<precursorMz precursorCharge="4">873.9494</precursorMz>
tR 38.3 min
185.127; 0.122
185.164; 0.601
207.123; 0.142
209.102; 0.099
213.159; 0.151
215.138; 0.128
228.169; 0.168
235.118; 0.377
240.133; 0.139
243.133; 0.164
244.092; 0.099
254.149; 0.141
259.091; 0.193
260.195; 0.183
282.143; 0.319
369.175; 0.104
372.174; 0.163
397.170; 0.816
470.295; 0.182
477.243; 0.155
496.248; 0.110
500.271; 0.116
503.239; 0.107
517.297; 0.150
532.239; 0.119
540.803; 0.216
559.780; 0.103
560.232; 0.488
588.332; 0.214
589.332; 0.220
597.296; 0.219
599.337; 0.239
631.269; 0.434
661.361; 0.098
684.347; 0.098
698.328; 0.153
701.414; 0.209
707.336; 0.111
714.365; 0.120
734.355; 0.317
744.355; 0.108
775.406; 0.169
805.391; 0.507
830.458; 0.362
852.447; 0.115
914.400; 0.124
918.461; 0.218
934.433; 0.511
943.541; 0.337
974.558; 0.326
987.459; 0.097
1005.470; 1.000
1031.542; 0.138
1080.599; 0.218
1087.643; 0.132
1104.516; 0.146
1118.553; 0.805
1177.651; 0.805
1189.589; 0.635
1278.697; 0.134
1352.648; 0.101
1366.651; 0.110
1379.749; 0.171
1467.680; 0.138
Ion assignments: 260.195 [y2], 517.297 [y4], 588.332 [y5], 701.414 [y6], 830.458 [y7], 943.541 [y8], 1080.599 [y9], 540.803 [y9++], 1177.651 [y10], 589.332 [y10++], 1278.697 [y11], 1379.749 [y12], 213.159 [b2], 470.295 [b4], 599.337 [b5], 500.271 [y4-NH3], 185.164 [a2], 372.174 [internal-EEI], 477.243 [internal-PHIE], 661.361 [internal-PHIELA]
Candidate: IVKEEIVDQFDHATVFNQTTPHIELANE[Methyl]LK
Reliability: tentative

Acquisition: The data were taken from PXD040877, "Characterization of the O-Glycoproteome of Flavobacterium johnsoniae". This one is from Flavobacterium johnsoniae UW101. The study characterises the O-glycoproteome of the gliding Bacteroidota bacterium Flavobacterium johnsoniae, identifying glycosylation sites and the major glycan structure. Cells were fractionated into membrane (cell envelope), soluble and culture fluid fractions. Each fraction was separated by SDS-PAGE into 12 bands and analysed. Experimental condition: strain: UW101; material: soluble fraction; extract: SDS-PAGE gel bands, trypsin digest. Digestion: trypsin. Tandem mass spectra were obtained on Orbitrap Fusion Lumos.